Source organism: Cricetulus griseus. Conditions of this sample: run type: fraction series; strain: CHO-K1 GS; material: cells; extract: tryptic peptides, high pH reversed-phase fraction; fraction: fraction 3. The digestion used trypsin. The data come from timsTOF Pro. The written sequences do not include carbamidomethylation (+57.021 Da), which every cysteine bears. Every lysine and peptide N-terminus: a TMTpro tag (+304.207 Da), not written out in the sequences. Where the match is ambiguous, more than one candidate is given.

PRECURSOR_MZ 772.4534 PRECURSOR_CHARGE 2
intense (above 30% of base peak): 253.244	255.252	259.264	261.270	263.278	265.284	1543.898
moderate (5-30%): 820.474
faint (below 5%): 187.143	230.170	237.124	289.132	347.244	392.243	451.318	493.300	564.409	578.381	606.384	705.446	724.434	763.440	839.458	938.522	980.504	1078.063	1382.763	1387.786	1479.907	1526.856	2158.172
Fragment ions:
y(1) +K 451.32
y(2) +L 564.41
y(3) +C 724.43
y(4) +D 839.46
y(5) +V 938.52
b(1) +S 392.24
b(2) +T 493.30
b(3) +I 606.38
b(4) +V 705.45
b(5) +D 820.47
b(6) +C 980.50
a(3) 578.38
parent-H2O++ 763.44
parent 1543.90
Likeliest peptide: STIVDCLK
Conf.: fairly confident
Mods: only the fixed ones
Elemental formula: C55[13C]14H120N12[15N]4O20S
Error: -0.9 ppm
Matched intensity: 28%
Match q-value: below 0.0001
Organism: Cricetulus griseus
Order not fixed by the main ion series: none